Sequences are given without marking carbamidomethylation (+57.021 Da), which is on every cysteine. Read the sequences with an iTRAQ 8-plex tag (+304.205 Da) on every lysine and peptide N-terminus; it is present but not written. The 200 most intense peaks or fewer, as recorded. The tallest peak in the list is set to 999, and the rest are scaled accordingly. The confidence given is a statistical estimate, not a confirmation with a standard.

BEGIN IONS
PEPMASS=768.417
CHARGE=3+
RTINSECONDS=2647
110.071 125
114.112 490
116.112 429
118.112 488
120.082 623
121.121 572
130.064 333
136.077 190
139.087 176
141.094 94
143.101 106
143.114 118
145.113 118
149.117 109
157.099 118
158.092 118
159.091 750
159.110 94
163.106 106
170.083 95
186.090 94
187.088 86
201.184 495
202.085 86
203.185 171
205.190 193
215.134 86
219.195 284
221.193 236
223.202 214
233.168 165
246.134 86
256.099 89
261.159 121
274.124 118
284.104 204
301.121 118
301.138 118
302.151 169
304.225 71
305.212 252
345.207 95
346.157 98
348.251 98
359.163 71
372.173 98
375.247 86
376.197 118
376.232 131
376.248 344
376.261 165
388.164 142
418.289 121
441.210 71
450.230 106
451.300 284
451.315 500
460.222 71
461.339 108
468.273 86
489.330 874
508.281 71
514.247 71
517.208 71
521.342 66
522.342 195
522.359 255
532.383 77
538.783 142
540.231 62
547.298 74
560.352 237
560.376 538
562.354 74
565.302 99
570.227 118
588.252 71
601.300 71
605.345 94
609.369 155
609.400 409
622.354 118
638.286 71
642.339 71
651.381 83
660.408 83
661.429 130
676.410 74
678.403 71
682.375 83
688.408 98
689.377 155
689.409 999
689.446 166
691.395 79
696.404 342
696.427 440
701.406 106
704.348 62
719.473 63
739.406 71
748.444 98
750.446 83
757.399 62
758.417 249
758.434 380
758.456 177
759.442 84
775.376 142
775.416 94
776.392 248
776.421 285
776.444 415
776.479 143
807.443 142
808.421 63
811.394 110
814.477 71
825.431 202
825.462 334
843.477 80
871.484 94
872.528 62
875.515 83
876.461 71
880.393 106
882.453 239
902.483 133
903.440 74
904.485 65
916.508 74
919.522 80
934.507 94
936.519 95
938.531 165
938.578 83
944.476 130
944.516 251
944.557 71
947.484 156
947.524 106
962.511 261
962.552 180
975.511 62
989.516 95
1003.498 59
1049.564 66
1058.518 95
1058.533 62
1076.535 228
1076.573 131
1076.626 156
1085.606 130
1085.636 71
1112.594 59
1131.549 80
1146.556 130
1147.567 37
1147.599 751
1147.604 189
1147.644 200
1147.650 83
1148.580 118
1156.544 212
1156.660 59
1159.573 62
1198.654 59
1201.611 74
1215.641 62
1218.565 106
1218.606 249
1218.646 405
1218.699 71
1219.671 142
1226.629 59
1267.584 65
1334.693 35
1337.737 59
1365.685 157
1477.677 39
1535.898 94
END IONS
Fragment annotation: 451.315 -> y1, 522.359 -> y2, 696.427 -> y4, 825.462 -> y5, 938.531 -> y6, 1085.606 -> y7, 1156.660 -> y8, 376.248 -> b1, 489.330 -> b2, 560.376 -> b3, 689.409 -> b4, 776.444 -> b5, 962.511 -> b6, 1076.573 -> b7, 1147.604 -> b8, 1218.646 -> b9, 1365.685 -> b10, 678.403 -> y4-H2O, 807.443 -> y5-H2O, 808.421 -> y5-NH3, 605.345 -> y9-H2O²⁺, 758.434 -> b5-H2O, 944.516 -> b6-H2O, 1058.533 -> b7-H2O, 1201.611 -> b9-NH3, 348.251 -> a1, 461.339 -> a2, 532.383 -> a3, 748.444 -> a5, 159.091 -> imm(W), 305.212 -> tag ion, 114.112 -> reporter ion, 116.112 -> reporter ion, 118.112 -> reporter ion, 121.121 -> reporter ion, 759.442 -> b5-H2O isotope
Sequence: ALAESWNAAFLESSAK, probability 0.99
Mods: only the fixed ones
Matched intensity: 36%
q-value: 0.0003
Source protein: Ras homolog, mTORC1 binding (RHEB, A0ABI7XWR8)
Position in protein: 231-246
Species: Felis catus

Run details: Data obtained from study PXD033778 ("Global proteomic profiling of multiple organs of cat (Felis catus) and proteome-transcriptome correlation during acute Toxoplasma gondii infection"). Organism(s): Felis catus. Conditions of this sample: time: 7 days post-infection. Digested with trypsin. Which instrument? TripleTOF 5600.